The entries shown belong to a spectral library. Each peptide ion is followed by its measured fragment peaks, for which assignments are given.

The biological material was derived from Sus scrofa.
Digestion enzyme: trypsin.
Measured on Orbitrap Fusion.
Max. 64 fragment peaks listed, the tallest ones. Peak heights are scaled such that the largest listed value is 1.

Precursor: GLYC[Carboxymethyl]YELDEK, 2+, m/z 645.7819
120.08 0.05
129.10 0.10 y1-18
130.09 0.04 y1-17
136.08 1.00 immonium Y
143.12 0.56 a2
147.11 0.07 y1
155.08 0.09
171.11 0.08 b2
173.09 0.12
173.13 0.07
173.47 0.08
175.12 0.06
183.08 0.05
184.11 0.06
201.09 0.04
201.12 0.06
212.10 0.23
215.14 0.04 int EL-28
242.15 0.04
243.13 0.05 int EL
258.14 0.11 y2-18
263.14 0.10
270.14 0.05
276.16 0.17 y2
289.16 0.05
297.09 0.36 int YC[Carboxymethyl]-28
319.17 0.09
325.09 0.19 int YC[Carboxymethyl]
334.18 0.12 b3
348.20 0.05
378.21 0.07
387.22 0.05
391.18 0.16 y3
447.23 0.17
454.13 0.08 int C[Carboxymethyl]YE
491.68 0.09
494.27 0.07
494.72 0.05
504.27 0.18 y4
559.30 0.07
560.31 0.14
560.73 0.09 y8^2
597.30 0.05
615.30 0.04 y5-18
627.31 0.05
633.31 0.19 y5
648.34 0.07
657.34 0.08
703.40 0.04
748.39 0.17
753.40 0.07
762.41 0.17
796.37 0.72 y6
819.44 0.05
863.42 0.20
865.41 0.04
867.96 0.08
868.46 0.10
891.46 0.07
957.39 0.90 y7
962.48 0.11
1063.53 0.13
1120.45 0.52 y8
1176.61 0.08
P(correct): 99%

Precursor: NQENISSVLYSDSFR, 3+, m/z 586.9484
147.11 0.04
173.47 0.17
175.12 0.10 y1
185.16 0.05
187.07 0.03
201.12 0.13 int IS
226.08 0.04 b2-17
243.11 0.04 b2
249.16 0.06 int LY-28
277.16 0.03 int LY
358.16 0.06
369.17 0.07
378.17 0.03
387.67 0.04 y6^2
409.22 0.18 y3
427.70 0.06
483.25 0.03
485.69 0.03
486.20 0.10 b4
524.25 0.18 y4
529.14 0.03
530.31 0.04
576.26 0.03
576.57 0.03
576.91 0.06
577.85 0.05
582.25 0.06 b5-17
584.75 0.04
599.28 0.17 b5
611.28 0.64 y5
645.33 0.07
646.41 0.03
647.41 0.04
651.41 0.06
686.31 0.04 b6
687.30 0.03
689.32 0.11
702.38 0.10
717.42 0.04
721.29 0.03
737.32 0.09
738.31 0.06
739.31 0.04
755.33 0.18 b7-18
756.33 0.16
758.42 0.07
759.41 0.04
773.34 0.07 b7
774.34 1.00 y6
802.39 0.04
815.46 0.05
837.37 0.10
854.40 0.10 b8-18
855.39 0.13
869.43 0.04
872.41 0.14 b8
887.43 0.45 y7
890.42 0.03
944.51 0.04
945.52 0.05
968.48 0.04
985.50 0.03
986.49 0.07 y8
1073.52 0.05 y9
P(correct): 99%

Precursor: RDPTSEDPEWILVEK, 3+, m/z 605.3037
147.11 0.08 y1
158.09 0.07
159.09 0.17 immonium W
165.05 0.06
173.13 0.18
173.46 0.23
173.47 1.00
175.12 0.09
185.09 0.07
187.11 0.10
187.14 0.15
199.11 0.08
199.18 0.49
201.12 0.24
211.01 0.07
217.08 0.07
227.10 0.13
227.18 0.12
236.61 0.07
244.09 0.08
259.13 0.14 y2-17
272.14 0.13 b2
375.23 0.13 y3
381.38 0.07
386.81 0.08
387.07 0.07
470.24 0.15 b4
480.18 0.11
488.31 0.16 y4
497.74 0.09
498.28 0.09 y8-18^2
507.29 0.43 y8^2
539.26 0.13 b5-18
557.27 0.15 b5
573.27 0.11
574.82 0.12
588.35 0.09
591.29 0.11
601.39 0.25 y5
628.34 0.14
673.88 0.93
686.32 0.24 b6
707.36 0.08
729.39 0.11
730.35 0.10
731.37 0.09
738.39 0.11
746.40 0.14
751.41 0.16
787.48 0.47 y6
795.42 0.52
801.34 0.94 b7
822.45 0.24
851.95 0.17
916.50 0.11
935.54 0.09
1006.57 0.17
1013.57 0.23 y8
1014.56 0.14
1027.43 0.25 b9
1077.60 0.14
P(correct): 99%

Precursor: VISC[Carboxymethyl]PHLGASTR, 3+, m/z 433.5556
120.08 0.10
129.10 0.04
134.03 0.04
136.08 0.03
141.10 0.02
143.12 0.08
147.11 0.02
166.06 0.04
171.08 0.03
173.09 0.02
173.13 0.03 int IS-28
173.47 0.02
175.12 0.07 y1
185.16 0.75 a2
200.14 0.06
201.12 0.03 int IS
207.12 0.10 int PH-28
213.16 0.10 b2
221.06 0.18 int SC[Carboxymethyl]-28
223.15 0.02 int HL-28
235.12 0.35 int PH
249.05 0.09 int SC[Carboxymethyl]
251.15 0.04 int HL
272.18 0.02
273.18 0.03
274.19 0.07
288.20 0.02
301.17 0.04
341.09 0.02
344.13 0.03
348.20 0.05 int PHL
349.20 0.37
363.20 0.03 y3
371.20 0.39 y7^2
376.20 0.11
389.21 0.04
410.73 0.08 y8-18^2
419.73 1.00 y8^2
455.17 0.05
483.17 0.13 int SC[Carboxymethyl]PH
491.26 0.71 y5
500.24 0.09 y9^2
518.26 0.04
523.29 0.02
527.32 0.05
534.75 0.03 y10-18^2
539.33 0.03
543.75 0.48 y10^2
548.75 0.03
551.28 0.02
568.26 0.06
584.34 0.04
591.29 0.03 y11-18^2
596.25 0.07
600.30 0.17 y11^2
604.34 0.67 y6
638.35 0.04
654.36 0.02
665.33 0.03
666.34 0.03
697.39 0.13
741.40 0.23 y7
838.45 0.38 y8
999.47 0.02 y9
P(correct): 99%